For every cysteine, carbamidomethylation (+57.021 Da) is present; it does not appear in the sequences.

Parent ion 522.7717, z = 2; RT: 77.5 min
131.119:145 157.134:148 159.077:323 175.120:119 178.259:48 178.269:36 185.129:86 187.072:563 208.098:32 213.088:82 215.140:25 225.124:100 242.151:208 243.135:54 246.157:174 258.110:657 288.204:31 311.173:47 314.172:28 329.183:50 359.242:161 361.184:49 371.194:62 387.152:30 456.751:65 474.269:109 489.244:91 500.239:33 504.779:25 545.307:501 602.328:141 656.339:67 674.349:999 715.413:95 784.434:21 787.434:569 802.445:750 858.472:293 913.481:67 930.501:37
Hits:
* DAALEADAIR: firm
Monoisotopic mass: 1043.5247 Da; Precursor error: +3.9 ppm; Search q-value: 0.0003; Source protein: Hypothetical conserved protein (RHE_PD00022, Q8KKV1); Species: Rhizobium etli; Residues whose order the peaks leave open: D1-A2
Labelled peaks: 157.134 (int AL-CO), 159.077 (a_2), 175.120 (y_1), 185.129 (int AL), 187.072 (b_2), 215.140 (int LE-CO), 225.124 (int LE-H2O), 243.135 (int LE), 258.110 (b_3), 288.204 (y_2), 314.172 (int ALE), 359.242 (y_3), 371.194 (b_4), 387.152 (int EADA), 474.269 (y_4), 500.239 (b_5), 545.307 (y_5), 656.339 (y_6-H2O), 674.349 (y_6), 787.434 (y_7), 858.472 (y_8)

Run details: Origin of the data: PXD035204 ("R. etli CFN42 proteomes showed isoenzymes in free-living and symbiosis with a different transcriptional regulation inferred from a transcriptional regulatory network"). Organism(s): Rhizobium etli CFN 42. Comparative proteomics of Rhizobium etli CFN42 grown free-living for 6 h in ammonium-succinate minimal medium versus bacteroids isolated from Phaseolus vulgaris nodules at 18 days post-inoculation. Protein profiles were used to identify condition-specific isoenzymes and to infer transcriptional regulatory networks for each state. Sample details: strain: CFN42; material: bacteroids from root nodules; setting: symbiosis with Phaseolus vulgaris; time: 18 days post-inoculation. The proteins were cleaved with trypsin. Tandem mass spectra were obtained on LTQ by means of HCD fragmentation.